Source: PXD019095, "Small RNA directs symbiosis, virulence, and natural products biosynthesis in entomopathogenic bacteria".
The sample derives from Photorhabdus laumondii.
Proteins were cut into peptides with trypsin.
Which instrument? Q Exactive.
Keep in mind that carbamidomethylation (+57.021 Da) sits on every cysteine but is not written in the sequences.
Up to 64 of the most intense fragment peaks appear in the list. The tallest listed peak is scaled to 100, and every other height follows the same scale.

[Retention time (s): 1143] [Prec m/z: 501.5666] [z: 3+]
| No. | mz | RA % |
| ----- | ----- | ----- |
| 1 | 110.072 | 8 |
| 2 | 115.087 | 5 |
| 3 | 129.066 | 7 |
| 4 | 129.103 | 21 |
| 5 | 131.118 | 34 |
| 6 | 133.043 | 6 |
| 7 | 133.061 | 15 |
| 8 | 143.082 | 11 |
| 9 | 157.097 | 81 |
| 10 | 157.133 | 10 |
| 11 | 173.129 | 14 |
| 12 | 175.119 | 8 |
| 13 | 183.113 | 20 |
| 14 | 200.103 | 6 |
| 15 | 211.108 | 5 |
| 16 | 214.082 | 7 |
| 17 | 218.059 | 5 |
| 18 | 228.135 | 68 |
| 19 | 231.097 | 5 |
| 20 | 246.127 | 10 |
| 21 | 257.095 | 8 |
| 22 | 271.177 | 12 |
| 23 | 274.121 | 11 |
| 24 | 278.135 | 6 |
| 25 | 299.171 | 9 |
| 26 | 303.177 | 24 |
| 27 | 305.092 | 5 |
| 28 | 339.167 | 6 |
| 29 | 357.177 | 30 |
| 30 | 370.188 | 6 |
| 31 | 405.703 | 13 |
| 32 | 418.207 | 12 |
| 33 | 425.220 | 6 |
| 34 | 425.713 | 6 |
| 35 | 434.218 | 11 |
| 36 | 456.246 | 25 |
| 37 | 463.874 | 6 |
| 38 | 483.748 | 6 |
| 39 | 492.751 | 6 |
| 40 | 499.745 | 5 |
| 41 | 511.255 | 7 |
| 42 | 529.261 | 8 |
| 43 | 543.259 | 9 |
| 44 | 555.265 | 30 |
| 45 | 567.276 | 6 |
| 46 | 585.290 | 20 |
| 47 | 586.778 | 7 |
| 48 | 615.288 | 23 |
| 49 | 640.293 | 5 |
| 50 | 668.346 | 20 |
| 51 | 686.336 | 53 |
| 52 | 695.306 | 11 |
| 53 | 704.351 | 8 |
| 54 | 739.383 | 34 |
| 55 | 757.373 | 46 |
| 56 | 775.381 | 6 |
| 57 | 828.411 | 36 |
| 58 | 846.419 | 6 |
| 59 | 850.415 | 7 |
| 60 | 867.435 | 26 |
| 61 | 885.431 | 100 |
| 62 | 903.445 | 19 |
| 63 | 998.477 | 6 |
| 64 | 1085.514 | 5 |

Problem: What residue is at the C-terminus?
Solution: Arginine [R].

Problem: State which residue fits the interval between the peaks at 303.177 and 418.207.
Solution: Between the peaks lies a gap of 115.030, matching aspartate (D), for which the residue mass is 115.027.

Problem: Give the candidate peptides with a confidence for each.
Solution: LCGSSMQALHDGAR
ID confidence: 0.99

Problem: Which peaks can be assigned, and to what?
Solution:
Imm-H: 110.072
Imm-C(cam): 133.043
y1: 175.119
a2: 246.127
b2: 274.121
y5 2+: 278.135
y3: 303.177
internal-CGS: 305.092
y7 2+: 370.188
y4: 418.207
y8-H2O 2+: 425.220
y8-NH3 2+: 425.713
y8 2+: 434.218
y13 3+: 463.874
y9 2+: 499.745
y5: 555.265
y11 2+: 586.778
y12 2+: 615.288
y6: 668.346
y13 2+: 695.306
y7: 739.383
y8-NH3: 850.415
y8: 867.435
y9: 998.477